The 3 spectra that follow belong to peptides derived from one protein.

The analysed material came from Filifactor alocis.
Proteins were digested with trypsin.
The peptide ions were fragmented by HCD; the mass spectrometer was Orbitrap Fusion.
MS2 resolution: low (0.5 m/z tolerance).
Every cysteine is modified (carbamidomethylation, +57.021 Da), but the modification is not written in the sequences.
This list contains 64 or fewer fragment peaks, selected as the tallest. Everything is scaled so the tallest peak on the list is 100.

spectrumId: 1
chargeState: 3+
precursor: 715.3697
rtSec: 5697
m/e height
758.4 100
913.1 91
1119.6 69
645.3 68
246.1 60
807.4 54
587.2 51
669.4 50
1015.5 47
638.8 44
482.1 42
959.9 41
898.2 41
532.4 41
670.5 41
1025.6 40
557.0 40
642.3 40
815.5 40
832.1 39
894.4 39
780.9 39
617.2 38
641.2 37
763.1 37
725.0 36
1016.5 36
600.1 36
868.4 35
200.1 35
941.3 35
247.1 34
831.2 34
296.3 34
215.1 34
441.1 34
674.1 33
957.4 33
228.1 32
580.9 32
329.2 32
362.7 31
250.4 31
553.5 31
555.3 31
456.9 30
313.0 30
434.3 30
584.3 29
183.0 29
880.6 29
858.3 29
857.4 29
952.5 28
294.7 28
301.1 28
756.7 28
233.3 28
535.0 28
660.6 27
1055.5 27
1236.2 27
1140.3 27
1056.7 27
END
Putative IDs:
  QAILDGANEIDM[Oxidation]VINIGDVK [99%]
Ions assigned: y2 = 246.1, y6 = 645.3, y7 = 758.4, y8 = 857.4, y10 = 1119.6, y11++ = 617.2, b2 = 200.1, b3 = 313.0, b7 = 669.4, b10 = 1025.6, b15++ = 807.4, y2-H2O = 228.1, b2-NH3 = 183.0

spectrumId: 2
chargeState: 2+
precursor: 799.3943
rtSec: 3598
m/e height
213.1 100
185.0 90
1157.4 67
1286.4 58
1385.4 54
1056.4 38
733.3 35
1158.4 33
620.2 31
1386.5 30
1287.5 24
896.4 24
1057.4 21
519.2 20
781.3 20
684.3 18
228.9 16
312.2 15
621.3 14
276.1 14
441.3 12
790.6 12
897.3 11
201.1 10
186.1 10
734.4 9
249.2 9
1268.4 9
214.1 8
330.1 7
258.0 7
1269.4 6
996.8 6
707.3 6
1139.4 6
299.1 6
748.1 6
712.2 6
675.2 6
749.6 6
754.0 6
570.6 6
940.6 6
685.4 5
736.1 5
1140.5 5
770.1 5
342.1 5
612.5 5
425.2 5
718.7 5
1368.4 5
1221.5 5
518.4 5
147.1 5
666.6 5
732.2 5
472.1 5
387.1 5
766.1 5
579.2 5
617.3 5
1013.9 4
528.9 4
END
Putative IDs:
  VIVETCYLTNEEK [99%]
Ions assigned: y1 = 147.1, y2 = 276.1, y4 = 519.2, y5 = 620.2, y6 = 733.3, y7 = 896.4, y8 = 1056.4, y8++ = 528.9, y9 = 1157.4, y9++ = 579.2, y10 = 1286.4, y11 = 1385.4, b2 = 213.1, b3 = 312.2, b4 = 441.3, y2-H2O = 258.0, y3-H2O = 387.1, y9-H2O = 1139.4, y10-H2O = 1268.4, y11-NH3 = 1368.4, a2 = 185.0, b6-H2O or y11-H2O++ = 684.3, precursor-H2O++ = 790.6, y5 iso1 = 621.3, y6 iso1 = 734.4, y7 iso1 = 897.3, y8 iso1 = 1057.4, y9 iso1 = 1158.4, y10 iso1 = 1287.5, y11 iso1 = 1386.5

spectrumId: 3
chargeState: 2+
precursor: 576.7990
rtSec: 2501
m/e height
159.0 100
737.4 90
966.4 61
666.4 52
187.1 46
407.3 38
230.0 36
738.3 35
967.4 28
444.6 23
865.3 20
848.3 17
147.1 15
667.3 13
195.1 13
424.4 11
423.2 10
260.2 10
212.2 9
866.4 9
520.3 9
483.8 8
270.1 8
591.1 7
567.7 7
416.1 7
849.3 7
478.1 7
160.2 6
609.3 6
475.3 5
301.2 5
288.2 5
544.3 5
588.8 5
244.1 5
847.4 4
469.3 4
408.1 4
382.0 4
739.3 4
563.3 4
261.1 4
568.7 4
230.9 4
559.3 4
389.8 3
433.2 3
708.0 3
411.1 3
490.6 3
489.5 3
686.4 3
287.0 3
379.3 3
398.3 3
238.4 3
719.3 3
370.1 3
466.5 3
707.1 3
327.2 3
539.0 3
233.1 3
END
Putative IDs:
  SVTQAGADYIK [99%]
Ions assigned: y1 = 147.1, y3 = 423.2, y5 = 609.3, y6 = 666.4, y7 = 737.4, y8++ = 433.2, y9 = 966.4, y9++ = 483.8, b2 = 187.1, b3 = 288.2, b6 = 544.3, y4-H2O = 520.3, y7-H2O = 719.3, y8-H2O = 847.4, y8-NH3 = 848.3, y8-H2O++ = 424.4, b3-H2O = 270.1, b4-H2O = 398.3, b5-H2O = 469.3, a2 = 159.0, y2 or a3 = 260.2, y6 iso1 = 667.3, y7 iso1 = 738.3, y8-NH3 iso1 = 849.3, y9 iso1 = 967.4

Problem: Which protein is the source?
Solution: Deoxyribose-phosphate aldolase (deoC, D6GQN4).

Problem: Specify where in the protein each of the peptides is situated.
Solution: QAILDGANEIDMVINIGDVK (81-100), VIVETCYLTNEEK (125-137), SVTQAGADYIK (143-153).

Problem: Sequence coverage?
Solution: Coverage 20% (44/221 residues).